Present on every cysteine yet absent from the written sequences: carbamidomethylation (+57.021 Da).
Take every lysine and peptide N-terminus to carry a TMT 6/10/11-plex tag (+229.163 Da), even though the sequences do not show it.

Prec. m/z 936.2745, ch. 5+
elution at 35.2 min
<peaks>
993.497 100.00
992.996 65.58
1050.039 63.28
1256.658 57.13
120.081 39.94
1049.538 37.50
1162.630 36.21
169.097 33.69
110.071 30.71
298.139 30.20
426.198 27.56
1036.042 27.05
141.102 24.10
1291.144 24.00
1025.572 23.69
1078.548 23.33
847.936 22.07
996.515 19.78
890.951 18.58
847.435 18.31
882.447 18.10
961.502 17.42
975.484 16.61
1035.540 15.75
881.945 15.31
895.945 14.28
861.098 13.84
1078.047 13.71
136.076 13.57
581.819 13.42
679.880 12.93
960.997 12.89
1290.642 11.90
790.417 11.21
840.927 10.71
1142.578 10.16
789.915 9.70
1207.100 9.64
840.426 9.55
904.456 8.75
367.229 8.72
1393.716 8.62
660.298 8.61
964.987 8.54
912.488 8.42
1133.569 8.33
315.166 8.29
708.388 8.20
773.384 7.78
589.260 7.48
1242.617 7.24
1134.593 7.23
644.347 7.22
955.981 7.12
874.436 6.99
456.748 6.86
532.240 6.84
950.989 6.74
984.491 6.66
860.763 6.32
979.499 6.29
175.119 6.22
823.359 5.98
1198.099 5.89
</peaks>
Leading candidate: HQGFNVLHPVGYDSFGLPAEQYAIQTGQHPAITTEQNINR
Est. probability: 0.99
Bonds covered: 24 of 39
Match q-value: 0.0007
Order not fixed by the main ion series: Q2-V6, P9-V10, F15-G16, P18-E20, T26-Q28, P30-I32, Q36-N39
Fragment matches:
175.119,y1
644.347,y5
773.384,y6
874.436,y7
975.484,y8
1256.658,y11
1393.716,y12
840.426,y15²⁺
904.456,y16²⁺
960.997,y17²⁺
996.515,y18²⁺
1078.047,y19²⁺
1290.642,y23²⁺
860.763,y23³⁺
367.229,b1
912.488,b6
456.748,b6²⁺
1025.572,b7
1162.630,b8
581.819,b8²⁺
679.880,b10²⁺
708.388,b11²⁺
789.915,b12²⁺
847.435,b13²⁺
890.951,b14²⁺
992.996,b16²⁺
1049.538,b17²⁺
1198.099,b20²⁺
1142.578,y10-NH3
895.945,y16-NH3²⁺
881.945,b14-H2O²⁺
955.981,b15-NH3²⁺
984.491,b16-NH3²⁺
141.102,int(PA-CO)
169.097,int(PA)
298.139,int(PAE)
426.198,int(PAEQ)
532.240,int(PVGYD)
589.260,int(PAEQY)
660.298,int(PAEQYA)
110.071,immonium H
120.081,immonium F
136.076,immonium Y
790.417,b12²⁺+i
840.927,y15²⁺+i
847.936,b13²⁺+i
861.098,y23³⁺+i
882.447,b14-H2O²⁺+i
961.502,y17²⁺+i
993.497,b16²⁺+i
1050.039,b17²⁺+i
1078.548,y19²⁺+i
1291.144,y23²⁺+i

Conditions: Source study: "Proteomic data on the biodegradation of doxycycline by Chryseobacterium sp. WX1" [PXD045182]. The origin of the sample is Chryseobacterium sp. P567. Experimental condition: strain: WX1; material: cells; time: 24 h; medium: doxycycline degradation medium. Proteolysis was carried out with trypsin. Fragmentation was carried out by HCD, with Orbitrap Exploris 480 as the instrument.